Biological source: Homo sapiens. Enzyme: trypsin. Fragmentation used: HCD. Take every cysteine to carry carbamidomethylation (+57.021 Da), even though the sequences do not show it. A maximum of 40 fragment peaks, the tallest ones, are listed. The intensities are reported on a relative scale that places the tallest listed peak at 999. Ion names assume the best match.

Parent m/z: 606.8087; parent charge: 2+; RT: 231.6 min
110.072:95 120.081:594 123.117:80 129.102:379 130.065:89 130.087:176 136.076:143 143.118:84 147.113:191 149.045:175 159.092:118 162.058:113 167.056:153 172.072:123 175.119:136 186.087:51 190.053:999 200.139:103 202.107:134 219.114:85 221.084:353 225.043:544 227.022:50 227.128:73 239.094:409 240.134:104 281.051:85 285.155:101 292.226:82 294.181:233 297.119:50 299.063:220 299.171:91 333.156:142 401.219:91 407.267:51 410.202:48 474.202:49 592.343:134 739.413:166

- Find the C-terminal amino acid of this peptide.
  It is lysine (K).

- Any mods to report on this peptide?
  Affirmative: acetylation on the N-terminus and oxidation on M1.

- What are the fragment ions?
  147.113 -> y1, 294.181 -> y2, 407.267 -> y3, 592.343 -> y5, 739.413 -> y6, 190.053 -> b1, 474.202 -> b4, 129.102 -> y1-H2O, 130.087 -> y1-NH3, 297.119 -> b3-CH4SO, 410.202 -> b4-CH4SO, 162.058 -> a1, 285.155 -> internal GNI, 299.171 -> internal ANL, 333.156 -> internal FAN, 120.081 -> Imm-F

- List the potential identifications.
  (+42.01)-M(+15.99)GNIFANLFK (confidence 99%)